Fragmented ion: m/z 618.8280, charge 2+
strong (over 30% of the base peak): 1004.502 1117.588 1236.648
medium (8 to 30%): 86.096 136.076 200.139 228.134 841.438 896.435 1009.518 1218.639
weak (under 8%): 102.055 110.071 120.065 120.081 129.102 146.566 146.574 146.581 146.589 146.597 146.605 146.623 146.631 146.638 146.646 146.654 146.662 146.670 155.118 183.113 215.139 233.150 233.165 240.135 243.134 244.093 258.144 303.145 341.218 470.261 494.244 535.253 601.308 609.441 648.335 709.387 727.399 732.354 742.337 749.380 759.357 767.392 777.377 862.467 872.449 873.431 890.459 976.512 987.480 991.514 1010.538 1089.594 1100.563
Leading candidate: NLLEKENYLT (confidence 99%)
Molecular formula: C55H89N13O19 | Explained intensity: 76% | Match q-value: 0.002 | Protein: Plakophilin-2 (PKP2, Q99959) | Residues: 254-263 | Species: Homo sapiens | Measured neutral mass: 1235.641 Da
Peak identities: 1236.648 [prec], 1004.502 [b8], 1117.588 [b9], 1009.518 [y8], 200.139 [a2], 86.096 [imm. L/I], 896.435 [y7], 228.134 [b2], 136.076 [imm. Y], 841.438 [b7], 1089.594 [a9], 1100.563 [b9-NH3], 341.218 [b3], 767.392 [y6], 976.512 [a8], 233.150 [y2], 120.065 [y1], 470.261 [b4], 535.253 [int(KENY)], 727.399 [b6], 749.380 [y6-H2O], 987.480 [b8-NH3], 240.135 [int(EK-H2O)], 709.387 [b6-H2O], 244.093 [int(EN)], 258.144 [int(EK)], 494.244 [b8-NH3++], 243.134 [int(LE)], 102.055 [y1-H2O], 215.139 [y2-H2O], 991.514 [y8-H2O]

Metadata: This sample is of Homo sapiens origin. Experimental condition: run type: fraction series; strain: SK-N-MC expressing HLA-A*02:01; material: cells; health: Ewing sarcoma; treatment: untreated; extract: HLA class I peptides (bb7.2 immunoprecipitation); fraction: 10. The peptides under study were measured in the absence of a protease digestion step. Note that the instrument was Orbitrap Fusion.